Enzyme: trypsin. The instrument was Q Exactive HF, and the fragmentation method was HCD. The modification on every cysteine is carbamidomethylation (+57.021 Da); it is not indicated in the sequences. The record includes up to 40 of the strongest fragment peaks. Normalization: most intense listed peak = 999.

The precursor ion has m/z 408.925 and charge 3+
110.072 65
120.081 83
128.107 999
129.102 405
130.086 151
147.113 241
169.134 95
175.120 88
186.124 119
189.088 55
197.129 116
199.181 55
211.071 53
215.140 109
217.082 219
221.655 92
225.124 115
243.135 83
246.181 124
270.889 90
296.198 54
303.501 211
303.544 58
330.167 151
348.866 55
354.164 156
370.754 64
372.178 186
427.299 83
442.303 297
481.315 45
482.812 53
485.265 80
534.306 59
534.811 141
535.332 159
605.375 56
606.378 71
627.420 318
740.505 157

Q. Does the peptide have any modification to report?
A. Yes; acetylation on the N-terminus.

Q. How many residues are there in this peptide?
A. Residues: 11.

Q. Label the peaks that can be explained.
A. 147.113 (y1 +K) | 246.181 (y2 +V) | 442.303 (y4 +PV) | 221.655 (y4²⁺) | 627.420 (y6 +GK) | 740.505 (y7 +L) | 370.754 (y7²⁺) | 427.299 (y8²⁺ +L) | 535.332 (y10²⁺ +SE) | 243.135 (b2 +[+42.0106]-LS) | 372.178 (b3 +E) | 485.265 (b4 +L) | 129.102 (y1-H2O) | 130.086 (y1-NH3) | 482.812 (y9-H2O²⁺) | 225.124 (b2-H2O) | 354.164 (b3-H2O) | 128.107 (a1) | 215.140 (a2) | 169.134 (internal PV-CO) | 186.124 (internal GK) | 189.088 (internal SE-CO) | 197.129 (internal PV) | 217.082 (internal SE) | 296.198 (internal PVV) | 330.167 (internal SEL)

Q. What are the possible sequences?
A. [+42.0106]-LSELLGKPVVK (strong, 90%)